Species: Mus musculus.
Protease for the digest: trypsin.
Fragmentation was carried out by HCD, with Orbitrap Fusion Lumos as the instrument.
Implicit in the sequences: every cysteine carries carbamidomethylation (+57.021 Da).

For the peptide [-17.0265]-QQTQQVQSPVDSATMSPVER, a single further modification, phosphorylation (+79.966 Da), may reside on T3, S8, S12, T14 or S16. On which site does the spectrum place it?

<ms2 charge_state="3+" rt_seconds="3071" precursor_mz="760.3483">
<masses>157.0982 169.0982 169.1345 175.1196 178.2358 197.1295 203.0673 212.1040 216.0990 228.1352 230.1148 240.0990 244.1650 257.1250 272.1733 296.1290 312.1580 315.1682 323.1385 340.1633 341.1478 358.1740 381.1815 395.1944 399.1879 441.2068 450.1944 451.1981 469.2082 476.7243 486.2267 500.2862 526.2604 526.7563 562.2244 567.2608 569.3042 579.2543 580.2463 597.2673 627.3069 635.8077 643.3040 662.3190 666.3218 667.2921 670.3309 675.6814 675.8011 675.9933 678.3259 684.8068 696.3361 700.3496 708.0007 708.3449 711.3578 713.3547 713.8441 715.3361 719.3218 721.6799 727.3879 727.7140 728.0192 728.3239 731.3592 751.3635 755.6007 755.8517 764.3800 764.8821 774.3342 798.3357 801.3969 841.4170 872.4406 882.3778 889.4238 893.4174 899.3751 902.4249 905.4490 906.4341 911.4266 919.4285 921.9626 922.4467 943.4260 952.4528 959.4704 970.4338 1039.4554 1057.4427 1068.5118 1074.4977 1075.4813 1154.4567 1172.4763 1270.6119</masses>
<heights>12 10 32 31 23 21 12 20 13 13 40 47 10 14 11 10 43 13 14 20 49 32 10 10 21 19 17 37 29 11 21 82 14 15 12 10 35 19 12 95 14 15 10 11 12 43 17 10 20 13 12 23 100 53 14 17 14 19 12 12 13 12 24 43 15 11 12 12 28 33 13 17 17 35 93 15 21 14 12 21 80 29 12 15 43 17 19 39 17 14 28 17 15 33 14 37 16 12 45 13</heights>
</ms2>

Site assignment: S16 ([-17.0265]-QQTQQVQSPVDSATMS[+79.9663]PVER). Ion(s) y(5) at 667.2921 and y(6) at 798.3357: match for S16, no match for T14. The signal assigned to y(5) at 667.2921, y(6) at 798.3357 and y(7) at 899.3751 is compatible with S16 and not with S12. S16 accounts for y(5) at 667.2921, y(7) at 899.3751 and y(10) at 1172.4763, which S8 cannot do.

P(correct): 0.90
Annotation: internal PV-CO (169.1345) | y(1) (175.1196) | internal PV (197.1295) | internal DS (203.0673) | a(2) (212.1040) | internal QS (216.0990) | internal QV (228.1352) | internal QT (230.1148) | b(2) (240.0990) | internal QQ (257.1250) | internal PVD (312.1580) | internal VQS (315.1682) | b(3)-H2O (323.1385) | internal QTQ-H2O (340.1633) | b(3) (341.1478) | internal QTQ (358.1740) | internal SPVD (399.1879) | y(7) 2+ (450.1944) | b(4)-H2O (451.1981) | b(4) (469.2082) | y(4) (500.2862) | y(5)-H3PO4 (569.3042) | b(5)-H2O (579.2543) | b(5)-NH3 (580.2463) | b(5) (597.2673) | y(12)-H3PO4 2+ (635.8077) | y(5) (667.2921) | y(12)-H2O 2+ (675.8011) | b(6)-H2O (678.3259) | y(12) 2+ (684.8068) | b(6) (696.3361) | y(6)-H3PO4 (700.3496) | y(13)-H2O 2+ (719.3218) | y(13) 2+ (728.3239) | y(6) (798.3357) | y(7)-H3PO4 (801.3969) | y(8)-H3PO4 (872.4406) | b(8)-H2O (893.4174) | y(7) (899.3751) | b(8) (911.4266) | y(9)-H3PO4 (959.4704) | y(9) (1057.4427) | y(10)-H3PO4 (1074.4977) | y(19)-H2O 2+ (1075.4813) | y(10)-H2O (1154.4567) | y(10) (1172.4763) | y(12)-H3PO4 (1270.6119)